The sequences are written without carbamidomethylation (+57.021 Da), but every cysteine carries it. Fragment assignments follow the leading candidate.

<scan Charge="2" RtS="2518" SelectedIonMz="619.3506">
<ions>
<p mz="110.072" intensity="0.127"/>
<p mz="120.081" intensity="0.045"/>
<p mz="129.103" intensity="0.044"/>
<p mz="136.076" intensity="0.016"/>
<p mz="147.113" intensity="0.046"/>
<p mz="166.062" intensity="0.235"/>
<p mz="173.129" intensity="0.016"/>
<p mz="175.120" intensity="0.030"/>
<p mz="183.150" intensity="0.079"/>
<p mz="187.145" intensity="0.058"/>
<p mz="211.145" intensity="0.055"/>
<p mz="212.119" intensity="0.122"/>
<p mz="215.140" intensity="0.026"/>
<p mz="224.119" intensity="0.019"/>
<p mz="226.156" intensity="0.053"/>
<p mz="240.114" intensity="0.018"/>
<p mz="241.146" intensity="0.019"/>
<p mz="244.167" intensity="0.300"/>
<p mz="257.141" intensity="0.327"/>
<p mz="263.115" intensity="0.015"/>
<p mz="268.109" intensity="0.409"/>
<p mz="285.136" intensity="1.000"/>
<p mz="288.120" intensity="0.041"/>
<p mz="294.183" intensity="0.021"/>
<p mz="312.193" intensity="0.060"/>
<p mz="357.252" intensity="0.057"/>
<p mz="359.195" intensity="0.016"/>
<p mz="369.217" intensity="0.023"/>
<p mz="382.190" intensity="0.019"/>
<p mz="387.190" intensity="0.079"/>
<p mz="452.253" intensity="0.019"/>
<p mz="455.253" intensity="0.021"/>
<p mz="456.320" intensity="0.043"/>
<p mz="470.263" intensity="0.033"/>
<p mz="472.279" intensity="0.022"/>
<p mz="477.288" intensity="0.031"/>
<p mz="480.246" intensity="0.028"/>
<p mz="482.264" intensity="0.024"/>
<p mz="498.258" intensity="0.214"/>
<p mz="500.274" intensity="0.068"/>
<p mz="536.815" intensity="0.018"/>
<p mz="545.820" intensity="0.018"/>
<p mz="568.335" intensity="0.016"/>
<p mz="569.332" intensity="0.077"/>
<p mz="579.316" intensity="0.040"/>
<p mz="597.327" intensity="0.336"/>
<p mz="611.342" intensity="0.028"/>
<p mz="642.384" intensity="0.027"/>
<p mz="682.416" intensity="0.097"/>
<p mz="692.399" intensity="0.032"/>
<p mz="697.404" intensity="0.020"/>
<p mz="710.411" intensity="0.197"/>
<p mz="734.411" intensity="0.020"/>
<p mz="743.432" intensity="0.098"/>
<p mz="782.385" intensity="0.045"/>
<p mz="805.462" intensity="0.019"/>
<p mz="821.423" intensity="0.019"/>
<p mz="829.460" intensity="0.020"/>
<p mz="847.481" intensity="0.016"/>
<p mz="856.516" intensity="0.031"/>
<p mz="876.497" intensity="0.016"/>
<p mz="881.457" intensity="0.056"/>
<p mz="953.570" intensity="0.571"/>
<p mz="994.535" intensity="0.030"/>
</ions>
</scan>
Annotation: 110.072 (immonium H) | 120.081 (immonium F) | 129.103 (y1-H2O) | 147.113 (y1) | 183.150 (internal PI-CO) | 187.145 (internal IT-CO) | 211.145 (internal PI) | 215.140 (internal IT) | 226.156 (y2-H2O) | 244.167 (y2) | 257.141 (a2) | 285.136 (b2) | 288.120 (internal TGE) | 294.183 (internal PIT-H2O) | 312.193 (internal PIT) | 357.252 (y3) | 369.217 (internal PITG) | 382.190 (b3) | 387.190 (internal TGEV) | 456.320 (y4) | 477.288 (y9++) | 498.258 (internal PITGE) | 536.815 (y10-H2O++) | 545.820 (y10++) | 568.335 (y5-NH3) | 597.327 (internal PITGEV) | 642.384 (y6) | 743.432 (y7) | 782.385 (b7) | 856.516 (y8) | 881.457 (b8) | 953.570 (y9) | 994.535 (b9)
Peptide matches: {"FHPITGEVLPK": "99%"}
Modified residues: none
Elemental formula: C59H92N14O15
Calculated monoisotopic mass: 1236.6867 Da
Intensity explained: 70%
Species: Zalophus californianus
Observed mass: 1236.687 Da

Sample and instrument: This sample is of Zalophus californianus origin. Conditions of this sample: material: plasma, undepleted. enzyme=trypsin. Instrument of acquisition: Orbitrap Fusion Lumos.